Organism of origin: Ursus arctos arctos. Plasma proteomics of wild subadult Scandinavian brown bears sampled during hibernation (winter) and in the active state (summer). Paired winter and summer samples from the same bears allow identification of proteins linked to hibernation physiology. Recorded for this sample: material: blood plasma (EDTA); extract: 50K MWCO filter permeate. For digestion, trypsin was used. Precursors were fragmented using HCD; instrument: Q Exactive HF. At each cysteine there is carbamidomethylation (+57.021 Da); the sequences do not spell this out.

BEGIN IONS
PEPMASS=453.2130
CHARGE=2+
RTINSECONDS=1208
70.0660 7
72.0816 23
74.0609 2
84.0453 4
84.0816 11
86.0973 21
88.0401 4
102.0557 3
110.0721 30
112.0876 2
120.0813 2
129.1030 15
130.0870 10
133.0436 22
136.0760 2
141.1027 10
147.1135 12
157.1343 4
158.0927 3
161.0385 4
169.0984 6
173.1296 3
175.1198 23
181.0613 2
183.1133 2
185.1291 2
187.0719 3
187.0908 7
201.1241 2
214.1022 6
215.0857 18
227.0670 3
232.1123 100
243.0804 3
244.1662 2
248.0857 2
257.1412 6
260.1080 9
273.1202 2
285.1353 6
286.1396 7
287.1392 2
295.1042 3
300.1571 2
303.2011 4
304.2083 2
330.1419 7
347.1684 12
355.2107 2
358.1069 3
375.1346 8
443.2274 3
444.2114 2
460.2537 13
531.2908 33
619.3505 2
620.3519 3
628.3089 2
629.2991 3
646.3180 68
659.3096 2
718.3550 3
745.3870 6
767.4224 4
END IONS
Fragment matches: y1 +R (175.1198) | y3 +GD (347.1684) | y4 +L (460.2537) | y5 +A (531.2908) | y6 +D (646.3180) | y7 +V (745.3870) | b2 +CV (260.1080) | b3 +D (375.1346) | y1-NH3 (158.0927) | y2-NH3 (273.1202) | y3-NH3 (330.1419) | y4-NH3 (443.2274) | y5-H2O 2+ (257.1412) | y6-H2O (628.3089) | a1 (133.0436) | a2 (232.1123) | parent-H2O 2+ (444.2114) | int. AL-CO (157.1343) | int. AL (185.1291) | int. DA (187.0719) | int. VDA (286.1396) | int. DAL (300.1571) | imm. V (72.0816) | imm. L/I (86.0973) | imm. D (88.0401) | imm. R-NH3 (112.0876)
Peptide call: CVDALGDR
Conf.: high, 99%
Also possible: none in contention
Calculated monoisotopic mass: 904.4073 Da
Explained intensity: 65%
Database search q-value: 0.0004
From protein: Complement component C9 (C9, A0A384C7Q7)
Position in protein: 78-85
Precursor neutral mass: 904.411 Da
Residues the ladder does not order: G6-D7